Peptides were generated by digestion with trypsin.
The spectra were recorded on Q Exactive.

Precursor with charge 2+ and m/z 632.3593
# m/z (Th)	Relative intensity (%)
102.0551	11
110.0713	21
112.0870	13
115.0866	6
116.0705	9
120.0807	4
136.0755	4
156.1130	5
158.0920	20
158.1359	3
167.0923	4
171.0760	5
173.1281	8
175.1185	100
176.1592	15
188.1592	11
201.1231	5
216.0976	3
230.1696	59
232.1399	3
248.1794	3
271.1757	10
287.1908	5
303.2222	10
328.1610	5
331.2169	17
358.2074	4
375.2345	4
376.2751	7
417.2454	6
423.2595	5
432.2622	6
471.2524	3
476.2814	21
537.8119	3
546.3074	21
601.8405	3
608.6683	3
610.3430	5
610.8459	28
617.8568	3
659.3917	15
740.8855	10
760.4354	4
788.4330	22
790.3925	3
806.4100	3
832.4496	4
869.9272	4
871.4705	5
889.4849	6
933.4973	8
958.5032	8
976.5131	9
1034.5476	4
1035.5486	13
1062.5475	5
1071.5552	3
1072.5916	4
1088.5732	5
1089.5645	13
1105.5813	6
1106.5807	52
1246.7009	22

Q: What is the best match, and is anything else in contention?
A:
#1 (tmt)-TTNLETSLR: 99%

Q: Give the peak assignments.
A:
* 102.0551 = imm(E)
* 112.0870 = imm(R-17)
* 158.0920 = y1-17
* 173.1281 = SL-28 internal
* 175.1185 = y1
* 201.1231 = SL internal
* 216.0976 = TN internal
* 230.1696 = tag ion
* 271.1757 = y2-17
* 303.2222 = a1
* 331.2169 = b1
* 358.2074 = y3-17
* 375.2345 = y3
* 432.2622 = b2
* 476.2814 = y4
* 546.3074 = b3
* 659.3917 = b4
* 760.4354 = a5
* 788.4330 = b5
* 832.4496 = y7
* 871.4705 = b6-18
* 889.4849 = b6
* 933.4973 = y8
* 958.5032 = b7-18
* 976.5131 = b7

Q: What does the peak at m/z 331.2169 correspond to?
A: At m/z 331.2169: b1, corresponding to the first residue (T), charge 1+.